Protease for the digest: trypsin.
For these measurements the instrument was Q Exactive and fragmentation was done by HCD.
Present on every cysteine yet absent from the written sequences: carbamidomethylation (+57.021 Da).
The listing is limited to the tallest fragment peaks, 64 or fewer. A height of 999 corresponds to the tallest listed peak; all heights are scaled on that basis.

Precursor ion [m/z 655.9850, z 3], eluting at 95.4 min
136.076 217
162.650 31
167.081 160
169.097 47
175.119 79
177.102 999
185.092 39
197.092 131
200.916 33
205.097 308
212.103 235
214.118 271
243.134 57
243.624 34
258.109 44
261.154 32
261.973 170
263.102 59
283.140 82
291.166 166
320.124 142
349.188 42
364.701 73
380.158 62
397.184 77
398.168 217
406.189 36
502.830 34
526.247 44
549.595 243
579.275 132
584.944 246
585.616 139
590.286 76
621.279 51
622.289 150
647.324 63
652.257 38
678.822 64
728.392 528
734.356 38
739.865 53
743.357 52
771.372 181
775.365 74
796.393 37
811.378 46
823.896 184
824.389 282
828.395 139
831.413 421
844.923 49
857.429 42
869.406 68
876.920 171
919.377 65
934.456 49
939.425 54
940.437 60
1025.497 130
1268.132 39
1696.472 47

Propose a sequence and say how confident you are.
VNPNGGAIAM(+15.99)GHPLGCTGAR
Estimated confidence: 0.99

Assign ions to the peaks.
175.119 is y1; 621.279 is y6; 734.356 is y7; 831.413 is y8; 1025.497 is y10; 622.289 is y12++; 771.372 is y16++; 828.395 is y17++; 876.920 is y18++; 584.944 is y18+++; 214.118 is b2; 590.286 is y12-CH4SO++; 796.393 is y17-CH4SO++; 844.923 is y18-CH4SO++; 197.092 is b2-NH3; 397.184 is internal-PNGGA